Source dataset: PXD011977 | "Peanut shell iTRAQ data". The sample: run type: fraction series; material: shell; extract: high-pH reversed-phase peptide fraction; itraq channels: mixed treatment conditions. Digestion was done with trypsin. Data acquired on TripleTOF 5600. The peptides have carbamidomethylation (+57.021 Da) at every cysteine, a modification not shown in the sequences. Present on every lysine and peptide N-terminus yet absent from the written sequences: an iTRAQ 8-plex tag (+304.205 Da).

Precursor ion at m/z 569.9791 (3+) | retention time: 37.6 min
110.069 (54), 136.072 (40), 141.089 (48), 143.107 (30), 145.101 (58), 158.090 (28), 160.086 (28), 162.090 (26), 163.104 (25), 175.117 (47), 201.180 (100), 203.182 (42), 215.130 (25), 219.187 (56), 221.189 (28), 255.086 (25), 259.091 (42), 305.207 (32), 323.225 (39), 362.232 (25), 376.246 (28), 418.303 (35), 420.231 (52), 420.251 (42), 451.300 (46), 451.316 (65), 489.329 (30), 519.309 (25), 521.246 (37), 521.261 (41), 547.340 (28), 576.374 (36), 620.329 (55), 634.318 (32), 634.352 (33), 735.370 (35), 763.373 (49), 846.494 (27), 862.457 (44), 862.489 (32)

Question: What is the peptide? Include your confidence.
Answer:
1) DVDEVLLVGGMTR	0.99

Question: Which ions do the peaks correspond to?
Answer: y1-NH3 158.090 | y1 175.117 | b1 420.231 | b2 519.309 | y5 521.246 | y6 620.329 | b4 763.373 | y8 846.494 | b5 862.457

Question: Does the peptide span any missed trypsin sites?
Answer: The peptide contains none.

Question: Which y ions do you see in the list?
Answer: y1, y5, y6 and y8.